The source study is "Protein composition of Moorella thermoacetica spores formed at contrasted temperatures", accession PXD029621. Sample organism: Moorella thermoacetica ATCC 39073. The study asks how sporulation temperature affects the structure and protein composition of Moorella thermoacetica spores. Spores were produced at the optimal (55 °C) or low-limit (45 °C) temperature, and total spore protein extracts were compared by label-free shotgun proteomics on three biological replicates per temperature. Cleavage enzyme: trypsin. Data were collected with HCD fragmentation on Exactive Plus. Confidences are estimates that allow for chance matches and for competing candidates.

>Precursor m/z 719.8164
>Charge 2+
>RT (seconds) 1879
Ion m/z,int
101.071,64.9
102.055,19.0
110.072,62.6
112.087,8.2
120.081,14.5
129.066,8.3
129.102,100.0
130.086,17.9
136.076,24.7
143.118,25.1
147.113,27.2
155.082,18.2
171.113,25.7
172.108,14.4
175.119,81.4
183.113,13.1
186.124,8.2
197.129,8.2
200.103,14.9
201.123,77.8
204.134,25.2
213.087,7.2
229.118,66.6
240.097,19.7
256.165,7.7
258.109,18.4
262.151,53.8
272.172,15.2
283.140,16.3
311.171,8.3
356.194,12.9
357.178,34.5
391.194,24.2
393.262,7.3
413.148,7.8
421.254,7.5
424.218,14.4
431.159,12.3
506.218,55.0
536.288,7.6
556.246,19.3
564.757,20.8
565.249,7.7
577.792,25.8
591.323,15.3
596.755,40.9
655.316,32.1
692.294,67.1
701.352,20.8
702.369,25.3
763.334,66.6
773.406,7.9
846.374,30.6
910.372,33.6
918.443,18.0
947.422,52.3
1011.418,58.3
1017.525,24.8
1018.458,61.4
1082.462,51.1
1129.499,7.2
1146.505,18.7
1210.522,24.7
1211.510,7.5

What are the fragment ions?
175.119  y1
262.151  y2
391.194  y3
506.218  y4
692.294  y5
763.334  y6
910.372  y7
1011.418  y8
1082.462  y9
1210.522  y10
229.118  b2
357.178  b3
846.374  y7-CH4SO
947.422  y8-CH4SO
1018.458  y9-CH4SO
596.755  y10-H2O++
201.123  a2
172.108  int QA-CO
200.103  int QA
240.097  int EQ-H2O
258.109  int EQ
413.148  int WDE-H2O
431.159  int WDE
101.071  imm. Q
102.055  imm. E
112.087  imm. R-NH3

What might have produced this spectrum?
VEQATM[+15.9949]AWDESR 99%

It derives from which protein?
Aspartyl/glutamyl-tRNA(Asn/Gln) amidotransferase subunit B (gatB, Q2RGY5), residues 245 to 256 (other genes whose proteins hold it: 1).

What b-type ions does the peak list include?
b2 and b3.

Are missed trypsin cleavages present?
Zero.

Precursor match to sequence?
Computed m/z 719.8170, giving -0.8 ppm error.